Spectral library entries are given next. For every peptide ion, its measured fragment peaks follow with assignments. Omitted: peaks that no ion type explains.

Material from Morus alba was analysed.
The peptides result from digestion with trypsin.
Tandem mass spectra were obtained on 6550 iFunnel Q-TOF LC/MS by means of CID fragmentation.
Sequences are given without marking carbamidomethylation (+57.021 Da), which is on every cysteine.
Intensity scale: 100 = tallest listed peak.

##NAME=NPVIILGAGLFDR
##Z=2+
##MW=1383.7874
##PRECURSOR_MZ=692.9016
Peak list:
moz: 70.063 int: 20 label: immonium P
moz: 72.080 int: 19 label: immonium V
moz: 86.095 int: 89 label: immonium L/I
moz: 120.078 int: 25 label: immonium F
moz: 184.105 int: 28 label: a2
moz: 311.172 int: 81 label: b3
moz: 424.253 int: 83 label: b4
moz: 520.310 int: 33 label: b5-NH3
moz: 537.339 int: 69 label: b5
moz: 607.323 int: 34 label: y5
moz: 650.420 int: 25 label: b6
moz: 678.360 int: 28 label: y6
moz: 735.377 int: 100 label: y7
moz: 848.454 int: 53 label: y8
moz: 961.545 int: 20 label: y9
moz: 1074.630 int: 48 label: y10
//
Probability: 99%

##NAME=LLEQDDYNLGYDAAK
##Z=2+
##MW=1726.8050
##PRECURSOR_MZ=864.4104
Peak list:
moz: 86.096 int: 33 label: immonium L/I
moz: 101.070 int: 26 label: immonium Q
moz: 147.110 int: 44 label: y1
moz: 199.179 int: 31 label: a2
moz: 227.173 int: 45 label: b2
moz: 289.182 int: 19 label: y3
moz: 484.266 int: 23 label: b4
moz: 624.297 int: 100 label: y6
moz: 677.797 int: 24 label: y12-H2O^2+
moz: 686.797 int: 24 label: y12^2+
moz: 742.826 int: 17 label: y13-NH3^2+
moz: 851.416 int: 39 label: y8
moz: 1129.516 int: 25 label: y10
moz: 1244.526 int: 23 label: y11
moz: 1245.535 int: 31 label: y11 iso1
moz: 1501.634 int: 38 label: y13
//
Probability: 99%

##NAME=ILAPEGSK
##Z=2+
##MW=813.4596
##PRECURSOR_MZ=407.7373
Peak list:
moz: 86.095 int: 100 label: immonium L/I
moz: 199.181 int: 81 label: a2
moz: 227.175 int: 76 label: b2
moz: 234.144 int: 11 label: y2
moz: 291.164 int: 11 label: y3
moz: 298.213 int: 9 label: b3
moz: 351.194 int: 6 label: y7^2+
moz: 517.258 int: 21 label: y5
moz: 588.299 int: 95 label: y6
moz: 701.387 int: 14 label: y7
//
Probability: 95%